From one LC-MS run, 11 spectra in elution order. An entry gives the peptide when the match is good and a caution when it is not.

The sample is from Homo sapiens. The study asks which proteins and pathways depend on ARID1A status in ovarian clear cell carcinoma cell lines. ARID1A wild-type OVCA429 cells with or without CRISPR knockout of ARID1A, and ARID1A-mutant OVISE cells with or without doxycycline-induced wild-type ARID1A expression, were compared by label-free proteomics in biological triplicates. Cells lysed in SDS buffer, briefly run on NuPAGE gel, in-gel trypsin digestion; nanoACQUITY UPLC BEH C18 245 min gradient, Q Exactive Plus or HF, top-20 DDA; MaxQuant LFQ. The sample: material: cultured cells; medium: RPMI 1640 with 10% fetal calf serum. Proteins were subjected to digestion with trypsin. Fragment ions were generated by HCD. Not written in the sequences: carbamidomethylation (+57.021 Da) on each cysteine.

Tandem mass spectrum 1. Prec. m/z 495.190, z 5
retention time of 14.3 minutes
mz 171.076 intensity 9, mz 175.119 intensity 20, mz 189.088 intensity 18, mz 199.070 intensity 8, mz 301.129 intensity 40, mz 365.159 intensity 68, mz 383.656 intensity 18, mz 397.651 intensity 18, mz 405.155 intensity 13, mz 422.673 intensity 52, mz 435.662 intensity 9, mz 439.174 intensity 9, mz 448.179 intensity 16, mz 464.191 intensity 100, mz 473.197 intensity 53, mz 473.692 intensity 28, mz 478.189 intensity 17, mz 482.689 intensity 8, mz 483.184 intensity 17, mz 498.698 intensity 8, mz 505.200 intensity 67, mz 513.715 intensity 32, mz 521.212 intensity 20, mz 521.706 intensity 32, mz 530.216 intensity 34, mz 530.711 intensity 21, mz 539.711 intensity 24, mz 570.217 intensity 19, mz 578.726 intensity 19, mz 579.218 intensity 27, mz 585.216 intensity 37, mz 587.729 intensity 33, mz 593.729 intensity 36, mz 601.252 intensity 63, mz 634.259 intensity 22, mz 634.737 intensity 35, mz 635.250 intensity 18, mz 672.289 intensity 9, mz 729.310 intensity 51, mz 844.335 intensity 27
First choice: STGHGGHCTNCQDNTDGAHCER with an M+1 precursor - likely; STGHGGHCTNCQ(deam)DNTDGAHCER - unlikely
A deamidated peptide is hard to tell from a heavier isotope of the unmodified one.
Source protein: Laminin subunit gamma-1 (LAMC1, P11047)
Peak labels (top candidate): 464.191 -> y3, 365.159 -> y6^2, 505.200 -> b10^2, 601.252 -> y4, 473.197 -> y8^2, 422.673 -> y7^2, 729.310 -> y6, 301.129 -> y4^2, 585.216 -> b11^2, 530.216 -> y9^2, 587.729 -> y10^2, 521.706 -> y9-NH3^2, 579.218 -> y10-NH3^2, 844.335 -> y7, 521.212 -> y9-H2O^2, 175.119 -> y1, 578.726 -> y10-H2O^2, 189.088 -> b2, 397.651 -> b8^2, 448.179 -> b9^2, 439.174 -> b9-H2O^2, 672.289 -> y5, 171.076 -> b2-H2O

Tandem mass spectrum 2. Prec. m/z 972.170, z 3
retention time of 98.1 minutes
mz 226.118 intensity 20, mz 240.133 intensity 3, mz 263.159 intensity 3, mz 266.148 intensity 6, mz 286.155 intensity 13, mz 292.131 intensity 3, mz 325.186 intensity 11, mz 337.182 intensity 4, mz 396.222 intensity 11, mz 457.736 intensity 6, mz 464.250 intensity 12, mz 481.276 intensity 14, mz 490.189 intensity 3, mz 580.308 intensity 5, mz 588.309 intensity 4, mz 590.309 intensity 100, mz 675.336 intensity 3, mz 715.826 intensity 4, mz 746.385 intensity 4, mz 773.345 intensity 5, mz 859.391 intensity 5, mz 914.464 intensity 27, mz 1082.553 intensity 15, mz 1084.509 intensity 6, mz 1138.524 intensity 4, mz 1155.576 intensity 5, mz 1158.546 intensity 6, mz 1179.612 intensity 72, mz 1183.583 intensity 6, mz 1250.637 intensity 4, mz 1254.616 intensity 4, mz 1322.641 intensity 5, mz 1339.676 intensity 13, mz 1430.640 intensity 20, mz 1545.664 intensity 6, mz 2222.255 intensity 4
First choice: IGNPVPYNEGLGQPQVAPPAPAASPAASSR with an M+1 precursor - probable
Formula: C128H201N37O41
Theoretical neutral mass: 2912.4781 Da
Source protein: Replication protein A 70 kDa DNA-binding subunit (RPA1, P27694)
Peak labels: 590.309 -> y13^2, 1179.612 -> y13, 914.464 -> y10, 226.118 -> int. QP, 1082.553 -> y12, 481.276 -> b5, 1339.676 -> b13, 464.250 -> b5-NH3, 325.186 -> int. PQV, 396.222 -> int. LGQP, 266.148 -> int. APP, 457.736 -> y10^2, 1322.641 -> b13-NH3, 746.385 -> y8, 1250.637 -> y14, 588.309 -> y6, 240.133 -> int. APA, 675.336 -> y7

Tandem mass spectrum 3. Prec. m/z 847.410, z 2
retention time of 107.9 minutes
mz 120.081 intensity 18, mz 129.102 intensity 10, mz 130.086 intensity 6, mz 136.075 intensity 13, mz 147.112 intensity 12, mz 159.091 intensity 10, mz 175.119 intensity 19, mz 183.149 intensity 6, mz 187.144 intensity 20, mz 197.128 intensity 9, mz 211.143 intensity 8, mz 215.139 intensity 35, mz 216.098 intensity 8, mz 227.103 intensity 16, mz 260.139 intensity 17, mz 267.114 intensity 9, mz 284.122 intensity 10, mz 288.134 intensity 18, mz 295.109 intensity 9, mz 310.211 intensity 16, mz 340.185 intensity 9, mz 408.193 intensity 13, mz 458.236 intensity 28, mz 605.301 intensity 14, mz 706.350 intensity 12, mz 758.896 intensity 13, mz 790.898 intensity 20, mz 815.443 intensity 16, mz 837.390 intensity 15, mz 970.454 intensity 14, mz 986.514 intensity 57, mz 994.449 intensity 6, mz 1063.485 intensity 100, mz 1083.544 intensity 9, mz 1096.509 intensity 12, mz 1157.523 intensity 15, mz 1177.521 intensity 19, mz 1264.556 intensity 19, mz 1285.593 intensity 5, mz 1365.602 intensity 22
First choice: LTITSNPEMTFPGER with an M+1 precursor - probable
Formula: C73H117N19O25S
Theoretical neutral mass: 1691.8189 Da
Source protein: Protein unc-45 homolog A (UNC45A, Q9H3U1)
Peak labels: 1063.485 -> y9, 215.139 -> b2, 458.236 -> y4, 1365.602 -> y12, 187.144 -> a2, 1177.521 -> y10, 175.119 -> y1, 1264.556 -> y11, 120.081 -> F immonium, 227.103 -> int. PE, 310.211 -> b3-H2O, 837.390 -> y7, 605.301 -> y5, 970.454 -> b9-NH3, 706.350 -> y6, 284.122 -> int. PGE, 197.128 -> b2-H2O

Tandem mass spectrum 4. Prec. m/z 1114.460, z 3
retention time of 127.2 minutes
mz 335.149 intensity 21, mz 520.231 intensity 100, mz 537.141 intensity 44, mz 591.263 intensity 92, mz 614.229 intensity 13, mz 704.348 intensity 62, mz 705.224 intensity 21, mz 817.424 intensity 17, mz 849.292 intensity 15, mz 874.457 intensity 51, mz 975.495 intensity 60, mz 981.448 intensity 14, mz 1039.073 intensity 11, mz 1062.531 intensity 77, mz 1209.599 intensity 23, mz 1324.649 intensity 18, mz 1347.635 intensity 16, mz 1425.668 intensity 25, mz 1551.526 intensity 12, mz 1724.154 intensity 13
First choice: CTCDPAGSQNEGICDSYTDFSTGLIAGQCR with an M+1 precursor - probable
Formula: C133H206N40O53S4
Theoretical neutral mass: 3339.3537 Da
Source protein: Laminin subunit beta-1 (LAMB1, P07942)
Peak labels: 520.231 -> y4, 591.263 -> y5, 1062.531 -> y10, 704.348 -> y6, 975.495 -> y9, 874.457 -> y8, 537.141 -> b4, 1425.668 -> y13, 1209.599 -> y11, 335.149 -> y2, 705.224 -> b6, 1324.649 -> y12, 817.424 -> y7, 849.292 -> b8

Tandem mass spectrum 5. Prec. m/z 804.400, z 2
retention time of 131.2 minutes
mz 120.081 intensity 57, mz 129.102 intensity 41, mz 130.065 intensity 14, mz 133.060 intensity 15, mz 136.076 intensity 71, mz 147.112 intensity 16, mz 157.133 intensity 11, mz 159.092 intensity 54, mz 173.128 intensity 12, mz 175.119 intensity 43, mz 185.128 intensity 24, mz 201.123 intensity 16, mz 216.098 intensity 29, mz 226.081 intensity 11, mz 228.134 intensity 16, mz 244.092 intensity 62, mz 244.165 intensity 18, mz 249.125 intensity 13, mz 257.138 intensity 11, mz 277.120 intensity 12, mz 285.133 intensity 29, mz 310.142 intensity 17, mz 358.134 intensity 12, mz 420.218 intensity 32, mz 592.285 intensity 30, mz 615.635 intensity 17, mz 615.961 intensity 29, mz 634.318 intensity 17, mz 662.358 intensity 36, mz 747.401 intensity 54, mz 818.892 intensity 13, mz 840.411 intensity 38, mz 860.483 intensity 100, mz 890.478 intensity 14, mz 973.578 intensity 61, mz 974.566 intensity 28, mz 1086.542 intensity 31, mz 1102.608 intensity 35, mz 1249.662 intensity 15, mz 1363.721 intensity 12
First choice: NENFEIIIVDTSGR with an M+1 precursor - probable
Formula: C69H111N19O25
Theoretical neutral mass: 1605.7999 Da
Source protein: Signal recognition particle subunit SRP54 (SRP54, P61011)
Peak labels: 860.483 -> y8, 244.092 -> b2, 973.578 -> y9, 120.081 -> F immonium, 747.401 -> y7, 175.119 -> y1, 1102.608 -> y10, 420.218 -> y4, 216.098 -> a2, 634.318 -> y6, 1249.662 -> y11, 249.125 -> int. FE-CO, 358.134 -> b3, 1363.721 -> y12, 277.120 -> int. FE, 226.081 -> b2-H2O

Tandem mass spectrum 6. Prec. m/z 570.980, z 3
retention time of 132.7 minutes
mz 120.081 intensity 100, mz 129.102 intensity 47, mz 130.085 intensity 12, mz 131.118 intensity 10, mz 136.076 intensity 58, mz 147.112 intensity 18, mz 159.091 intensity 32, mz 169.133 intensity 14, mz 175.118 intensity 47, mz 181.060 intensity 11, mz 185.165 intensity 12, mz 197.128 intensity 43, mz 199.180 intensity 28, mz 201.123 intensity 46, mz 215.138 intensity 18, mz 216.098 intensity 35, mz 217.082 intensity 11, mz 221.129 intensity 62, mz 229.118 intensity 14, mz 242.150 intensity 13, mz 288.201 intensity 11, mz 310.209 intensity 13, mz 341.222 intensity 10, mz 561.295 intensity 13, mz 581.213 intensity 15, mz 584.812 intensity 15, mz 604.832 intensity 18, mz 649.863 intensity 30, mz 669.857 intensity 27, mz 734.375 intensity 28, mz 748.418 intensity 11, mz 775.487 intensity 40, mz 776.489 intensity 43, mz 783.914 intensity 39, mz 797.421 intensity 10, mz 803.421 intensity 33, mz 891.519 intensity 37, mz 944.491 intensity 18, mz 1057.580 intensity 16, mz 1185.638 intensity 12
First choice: SQPVLQIFVHGESLR with an M+1 precursor - likely; SQ(deam)PVLQIFVHGESLR - unlikely
A deamidated peptide is hard to tell from a heavier isotope of the unmodified one.
Source protein: Long-chain-fatty-acid--CoA ligase 5 (ACSL5, Q9ULC5)
Peak labels (top candidate): 120.081 -> F immonium, 175.118 -> y1, 216.098 -> b2, 649.863 -> y11^2, 944.491 -> y8, 1057.580 -> y9, 584.812 -> y10-NH3^2, 310.209 -> int. PVL, 561.295 -> y5, 1185.638 -> y10, 288.201 -> y2, 797.421 -> y7

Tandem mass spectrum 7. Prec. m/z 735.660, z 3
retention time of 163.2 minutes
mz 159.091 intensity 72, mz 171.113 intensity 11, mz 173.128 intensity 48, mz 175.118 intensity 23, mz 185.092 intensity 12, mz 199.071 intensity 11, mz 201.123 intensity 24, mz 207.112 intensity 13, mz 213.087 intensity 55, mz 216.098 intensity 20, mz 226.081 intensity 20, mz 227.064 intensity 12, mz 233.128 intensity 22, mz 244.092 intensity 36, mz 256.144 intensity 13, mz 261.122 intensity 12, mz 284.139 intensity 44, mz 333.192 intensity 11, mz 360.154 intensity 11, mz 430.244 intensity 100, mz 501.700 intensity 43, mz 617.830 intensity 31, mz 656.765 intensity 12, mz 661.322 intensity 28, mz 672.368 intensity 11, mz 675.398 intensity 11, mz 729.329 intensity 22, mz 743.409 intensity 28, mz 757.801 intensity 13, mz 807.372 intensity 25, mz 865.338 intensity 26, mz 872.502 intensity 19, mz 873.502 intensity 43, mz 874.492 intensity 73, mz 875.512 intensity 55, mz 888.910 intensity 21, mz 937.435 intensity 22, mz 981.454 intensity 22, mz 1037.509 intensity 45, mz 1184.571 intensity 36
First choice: QDSPYYEHFYMALEPWK with an M+1 precursor - probable; Q(deam)DSPYYEHFYMALEPWK - unlikely
A deamidated peptide is hard to tell from a heavier isotope of the unmodified one.
Formula: C105H138N22O29S
Theoretical neutral mass: 2202.9721 Da
Source protein: Protein O-glucosyltransferase 3 (POGLUT3, Q7Z4H8)
Peak labels (top candidate): 430.244 -> y3, 159.091 -> W immonium, 1037.509 -> y8, 284.139 -> int. PW, 501.700 -> b8-H2O^2, 244.092 -> b2, 1184.571 -> y9, 661.322 -> y10^2, 743.409 -> y6, 865.338 -> b7-H2O, 807.372 -> y12^2, 729.329 -> precursor-H2O^3, 233.128 -> int. PY-CO, 937.435 -> y14^2, 888.910 -> y13^2, 226.081 -> b2-H2O, 216.098 -> a2, 207.112 -> y3-NH3^2, 256.144 -> int. PW-CO, 757.801 -> b12-H2O^2, 656.765 -> b10-H2O^2, 227.064 -> b2-NH3, 185.092 -> int. SP, 261.122 -> int. PY, 333.192 -> y2, 672.368 -> y5

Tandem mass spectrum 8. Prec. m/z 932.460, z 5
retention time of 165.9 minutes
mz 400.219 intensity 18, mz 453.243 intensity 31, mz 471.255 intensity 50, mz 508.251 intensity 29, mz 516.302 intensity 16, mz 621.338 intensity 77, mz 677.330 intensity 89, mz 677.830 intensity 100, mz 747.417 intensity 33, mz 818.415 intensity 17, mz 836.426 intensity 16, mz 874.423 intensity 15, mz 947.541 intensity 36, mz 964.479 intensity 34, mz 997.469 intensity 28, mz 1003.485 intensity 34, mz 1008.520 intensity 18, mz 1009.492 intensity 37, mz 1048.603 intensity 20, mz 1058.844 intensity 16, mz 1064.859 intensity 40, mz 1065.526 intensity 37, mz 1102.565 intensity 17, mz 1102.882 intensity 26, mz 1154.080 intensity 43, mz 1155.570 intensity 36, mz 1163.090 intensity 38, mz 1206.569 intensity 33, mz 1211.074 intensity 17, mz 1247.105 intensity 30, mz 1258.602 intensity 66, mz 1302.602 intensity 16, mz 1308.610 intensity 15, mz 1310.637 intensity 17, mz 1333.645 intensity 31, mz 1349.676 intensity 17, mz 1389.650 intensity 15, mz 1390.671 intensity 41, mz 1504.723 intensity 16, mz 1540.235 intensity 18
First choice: HQELLSQQQNFILATQ(deam)SAQAFLDQHGHNLTPEEQQMLQQK - possible; HQELLSQQQNFILATQSAQAFLDQHGHN(deam)LTPEEQQMLQQK - unlikely; HQELLSQQQNFILATQSAQAFLDQ(deam)HGHNLTPEEQQMLQQK - unlikely; HQELLSQQQNFILATQSAQAFLDQHGHNLTPEEQQMLQQK with an M+1 precursor - unlikely
Peak labels (top candidate): 677.830 -> b11^2 iso1, 677.330 -> b11^2, 621.338 -> b5, 1258.602 -> y10, 1064.859 -> y28^3, 964.479 -> b8, 1003.485 -> y26^3, 1206.569 -> b10, 508.251 -> b4, 1540.235 -> y27^2, 1102.565 -> y29^3, 1211.074 -> y20^2, 818.415 -> b7-H2O, 1310.637 -> y22^2, 1504.723 -> y26^2, 836.426 -> b7, 1389.650 -> y24^2

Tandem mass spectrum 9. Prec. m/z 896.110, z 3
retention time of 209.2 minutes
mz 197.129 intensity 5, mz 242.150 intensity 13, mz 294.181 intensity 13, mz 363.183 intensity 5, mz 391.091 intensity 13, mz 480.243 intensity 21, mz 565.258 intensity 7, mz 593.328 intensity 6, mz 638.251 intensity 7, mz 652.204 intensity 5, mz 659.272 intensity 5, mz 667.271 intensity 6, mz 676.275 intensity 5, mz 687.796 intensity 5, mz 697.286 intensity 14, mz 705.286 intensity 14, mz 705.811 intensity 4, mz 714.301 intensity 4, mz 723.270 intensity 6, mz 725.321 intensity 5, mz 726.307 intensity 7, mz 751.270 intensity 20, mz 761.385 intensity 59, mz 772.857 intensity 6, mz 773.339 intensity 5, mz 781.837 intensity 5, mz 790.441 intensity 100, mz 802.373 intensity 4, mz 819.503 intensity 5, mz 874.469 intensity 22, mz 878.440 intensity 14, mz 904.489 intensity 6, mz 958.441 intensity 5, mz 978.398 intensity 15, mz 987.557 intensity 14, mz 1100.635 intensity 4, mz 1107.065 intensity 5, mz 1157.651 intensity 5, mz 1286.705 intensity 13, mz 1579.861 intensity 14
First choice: DDCFNVNIQPPVGELLLPVAMSEK with an M+1 precursor - possible; DDCFNVNIQ(deam)PPVGELLLPVAMSEK - unlikely
A deamidated peptide is hard to tell from a heavier isotope of the unmodified one.
Source protein: AP-3 complex subunit beta-1 (AP3B1, O00203)
Peak labels (top candidate): 790.441 -> y15^2, 761.385 -> y7, 874.469 -> y8, 480.243 -> int. PPVGE, 751.270 -> b6, 978.398 -> b8, 1579.861 -> y15, 987.557 -> y9, 391.091 -> b3, 294.181 -> int. PPV, 242.150 -> int. IQ, 1286.705 -> y12, 565.258 -> y5, 593.328 -> int. PPVGEL, 723.270 -> a6, 197.129 -> int. PV, 363.183 -> y3, 652.204 -> b5, 1100.635 -> y10

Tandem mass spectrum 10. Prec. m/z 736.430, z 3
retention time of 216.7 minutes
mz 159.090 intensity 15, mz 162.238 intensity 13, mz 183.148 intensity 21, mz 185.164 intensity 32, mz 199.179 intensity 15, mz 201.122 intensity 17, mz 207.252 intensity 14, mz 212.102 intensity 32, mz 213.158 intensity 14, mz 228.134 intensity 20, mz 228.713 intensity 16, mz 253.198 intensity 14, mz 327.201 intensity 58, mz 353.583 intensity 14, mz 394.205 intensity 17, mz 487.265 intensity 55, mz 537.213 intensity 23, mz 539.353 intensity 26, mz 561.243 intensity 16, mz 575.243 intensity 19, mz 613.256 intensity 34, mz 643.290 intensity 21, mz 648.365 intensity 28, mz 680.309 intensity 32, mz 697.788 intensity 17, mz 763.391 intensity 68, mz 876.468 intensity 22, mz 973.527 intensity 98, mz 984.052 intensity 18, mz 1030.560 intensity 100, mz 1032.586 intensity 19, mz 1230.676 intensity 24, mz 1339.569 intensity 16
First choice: VLNLVLPNLSLGPIDSSVLSR with an M+1 precursor - likely; VLNLVLPN(deam)LSLGPIDSSVLSR - unlikely
A deamidated peptide is hard to tell from a heavier isotope of the unmodified one.
Source protein: Monoglyceride lipase (MGLL, Q99685)
Peak labels (top candidate): 1030.560 -> y10, 973.527 -> y9, 763.391 -> y7, 327.201 -> b3, 487.265 -> y9^2, 185.164 -> a2, 212.102 -> int. PN, 648.365 -> y6, 539.353 -> b5, 1230.676 -> y12, 876.468 -> y8, 228.134 -> int. LN, 201.122 -> int. LS, 213.158 -> b2

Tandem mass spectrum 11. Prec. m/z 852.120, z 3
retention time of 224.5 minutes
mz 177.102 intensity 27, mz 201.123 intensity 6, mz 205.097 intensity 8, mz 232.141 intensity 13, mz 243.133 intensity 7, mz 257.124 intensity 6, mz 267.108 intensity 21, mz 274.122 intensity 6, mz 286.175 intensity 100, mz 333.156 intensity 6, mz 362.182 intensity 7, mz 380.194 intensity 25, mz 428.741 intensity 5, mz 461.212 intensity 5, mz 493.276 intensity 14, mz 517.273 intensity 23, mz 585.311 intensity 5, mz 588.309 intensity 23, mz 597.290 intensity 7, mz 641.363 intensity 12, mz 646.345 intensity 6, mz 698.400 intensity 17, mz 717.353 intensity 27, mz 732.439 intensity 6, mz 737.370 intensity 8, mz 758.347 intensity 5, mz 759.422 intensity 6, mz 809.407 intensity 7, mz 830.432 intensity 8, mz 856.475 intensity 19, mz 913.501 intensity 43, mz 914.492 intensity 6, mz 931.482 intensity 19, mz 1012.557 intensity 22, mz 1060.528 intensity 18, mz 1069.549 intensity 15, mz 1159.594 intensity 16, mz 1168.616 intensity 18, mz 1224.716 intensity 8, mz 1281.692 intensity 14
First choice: KLDVLEGENAVLLVETLEAGVEGR with an M+1 precursor - probable
Formula: C111H189N29O39
Theoretical neutral mass: 2552.3697 Da
Source protein: Obscurin-like protein 1 (OBSL1, O75147)
Peak labels: 717.353 -> y7, 517.273 -> y5, 588.309 -> y6, 931.482 -> y9, 1060.528 -> y10, 1168.616 -> b11, 698.400 -> b6, 1159.594 -> y11, 1069.549 -> b10, 1281.692 -> b12, 232.141 -> y2, 641.363 -> b12^2, 830.432 -> y8